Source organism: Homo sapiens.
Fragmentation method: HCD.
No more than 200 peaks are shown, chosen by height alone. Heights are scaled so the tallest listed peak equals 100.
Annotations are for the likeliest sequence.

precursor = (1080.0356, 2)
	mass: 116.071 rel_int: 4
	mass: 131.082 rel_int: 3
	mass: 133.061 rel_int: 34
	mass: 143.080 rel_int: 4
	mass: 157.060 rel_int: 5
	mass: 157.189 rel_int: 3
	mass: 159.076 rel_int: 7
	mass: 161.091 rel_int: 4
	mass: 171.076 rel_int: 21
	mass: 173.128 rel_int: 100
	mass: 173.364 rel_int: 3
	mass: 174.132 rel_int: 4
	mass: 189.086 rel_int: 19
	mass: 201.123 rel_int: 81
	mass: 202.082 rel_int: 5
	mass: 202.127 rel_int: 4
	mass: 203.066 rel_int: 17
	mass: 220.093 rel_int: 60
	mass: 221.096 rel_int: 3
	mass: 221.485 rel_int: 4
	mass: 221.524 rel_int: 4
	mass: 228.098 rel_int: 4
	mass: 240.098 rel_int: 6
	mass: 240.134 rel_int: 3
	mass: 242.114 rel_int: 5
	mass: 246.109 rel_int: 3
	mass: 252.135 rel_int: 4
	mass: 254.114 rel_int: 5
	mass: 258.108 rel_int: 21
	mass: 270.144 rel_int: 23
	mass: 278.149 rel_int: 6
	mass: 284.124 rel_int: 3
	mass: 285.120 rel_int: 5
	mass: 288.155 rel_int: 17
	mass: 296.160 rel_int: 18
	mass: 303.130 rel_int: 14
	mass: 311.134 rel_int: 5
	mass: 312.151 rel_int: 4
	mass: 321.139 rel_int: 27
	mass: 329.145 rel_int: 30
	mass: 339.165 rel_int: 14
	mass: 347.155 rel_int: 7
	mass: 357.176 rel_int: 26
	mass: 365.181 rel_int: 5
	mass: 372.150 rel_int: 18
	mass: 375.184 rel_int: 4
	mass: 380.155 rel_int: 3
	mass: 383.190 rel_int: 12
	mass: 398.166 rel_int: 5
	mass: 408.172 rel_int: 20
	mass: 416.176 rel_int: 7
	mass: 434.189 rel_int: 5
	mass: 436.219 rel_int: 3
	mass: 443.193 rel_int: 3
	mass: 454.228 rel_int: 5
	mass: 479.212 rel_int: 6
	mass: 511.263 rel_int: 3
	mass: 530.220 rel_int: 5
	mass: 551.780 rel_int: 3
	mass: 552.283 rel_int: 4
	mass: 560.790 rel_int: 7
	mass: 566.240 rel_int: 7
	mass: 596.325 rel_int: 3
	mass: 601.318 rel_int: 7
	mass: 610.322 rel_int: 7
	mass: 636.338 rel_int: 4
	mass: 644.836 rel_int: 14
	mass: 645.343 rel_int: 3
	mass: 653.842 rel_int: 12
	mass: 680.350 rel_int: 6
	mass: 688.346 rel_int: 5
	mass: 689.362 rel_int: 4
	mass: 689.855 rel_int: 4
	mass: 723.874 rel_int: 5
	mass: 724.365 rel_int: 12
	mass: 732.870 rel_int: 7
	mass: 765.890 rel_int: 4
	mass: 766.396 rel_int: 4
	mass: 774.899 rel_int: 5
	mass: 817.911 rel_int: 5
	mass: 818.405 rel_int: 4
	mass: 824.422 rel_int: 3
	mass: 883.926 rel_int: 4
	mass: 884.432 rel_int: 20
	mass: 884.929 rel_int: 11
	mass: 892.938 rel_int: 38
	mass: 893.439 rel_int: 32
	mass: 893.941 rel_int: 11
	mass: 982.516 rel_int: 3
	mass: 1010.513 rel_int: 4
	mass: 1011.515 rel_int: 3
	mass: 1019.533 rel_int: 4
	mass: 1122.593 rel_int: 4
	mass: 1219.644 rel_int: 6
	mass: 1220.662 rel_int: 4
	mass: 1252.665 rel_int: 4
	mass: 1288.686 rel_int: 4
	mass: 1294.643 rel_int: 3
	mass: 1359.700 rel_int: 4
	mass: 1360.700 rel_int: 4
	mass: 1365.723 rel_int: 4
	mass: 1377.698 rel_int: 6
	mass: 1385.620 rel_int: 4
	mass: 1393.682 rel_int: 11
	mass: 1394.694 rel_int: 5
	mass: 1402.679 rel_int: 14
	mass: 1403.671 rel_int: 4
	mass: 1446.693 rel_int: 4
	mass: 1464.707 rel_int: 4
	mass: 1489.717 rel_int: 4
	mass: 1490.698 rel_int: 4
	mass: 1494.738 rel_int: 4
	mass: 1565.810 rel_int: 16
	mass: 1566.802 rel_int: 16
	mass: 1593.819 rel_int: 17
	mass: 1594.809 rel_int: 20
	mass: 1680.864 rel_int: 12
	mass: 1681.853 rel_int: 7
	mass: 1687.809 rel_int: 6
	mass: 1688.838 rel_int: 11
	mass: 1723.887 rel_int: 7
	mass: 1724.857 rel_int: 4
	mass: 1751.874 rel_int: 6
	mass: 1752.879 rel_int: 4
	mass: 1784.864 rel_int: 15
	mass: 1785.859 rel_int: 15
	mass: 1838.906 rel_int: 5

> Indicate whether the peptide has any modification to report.
No modifications to list.

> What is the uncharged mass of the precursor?
2158.057 Da, calculated as (m/z − 1.00728) × 2.

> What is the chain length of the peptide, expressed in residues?
23 residues in total.

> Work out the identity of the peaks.
131.082: internal-SA-CO, 133.061: y1, 143.080: internal-AA, 159.076: internal-SA, 161.091: internal-TS-CO, 171.076: internal-TS-H2O, 173.128: a2, 174.132: a2 13C, 189.086: internal-TS, 201.123: b2, 202.082: y2-H2O, 202.127: b2 13C, 203.066: y2-NH3, 220.093: y2, 221.096: y2 13C, 228.098: internal-SAS-H2O, 242.114: internal-PGS, 246.109: internal-SAS, 270.144: b3-H2O, 278.149: internal-PPT-H2O, 288.155: b3, 296.160: internal-PPT, 303.130: y3-H2O, 321.139: y3, 347.155: internal-SAST, 357.176: b4-H2O, 375.184: b4, 383.190: internal-SPPT, 408.172: y4, 454.228: b5-H2O, 479.212: y5, 566.240: y6, 688.346: b15-H2O 2+, 883.926: y19-H2O 2+, 884.432: y19-NH3 2+, 884.929: y19-NH3 2+ 13C, 892.938: y19 2+, 893.439: y19 2+ 13C, 893.941: y19 2+ 13C2, 1010.513: b10, 1011.515: b10 13C, 1393.682: b15, 1394.694: b15 13C, 1402.679: y15, 1403.671: y15 13C, 1489.717: y16, 1494.738: b16, 1593.819: b17, 1594.809: b17 13C, 1680.864: b18, 1681.853: b18 13C, 1687.809: y18, 1723.887: a19, 1751.874: b19, 1752.879: b19 13C, 1784.864: y19, 1785.859: y19 13C, 1838.906: b20

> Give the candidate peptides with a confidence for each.
TVSSPPTSPRPGSAATVSASTSN (secure, 99%)

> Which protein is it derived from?
Signal recognition particle subunit SRP72 (SRP72, O76094), residues 618 to 640.

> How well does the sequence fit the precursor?
We calculate m/z 1080.0324, so the error is +3.0 ppm.

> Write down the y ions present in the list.
y1, y2, y3, y4, y5, y6, y15, y16, y18 and y19.

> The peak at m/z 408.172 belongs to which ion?
Peak m/z 408.172 -> y4: the last 4 residues (STSN), charge 1+.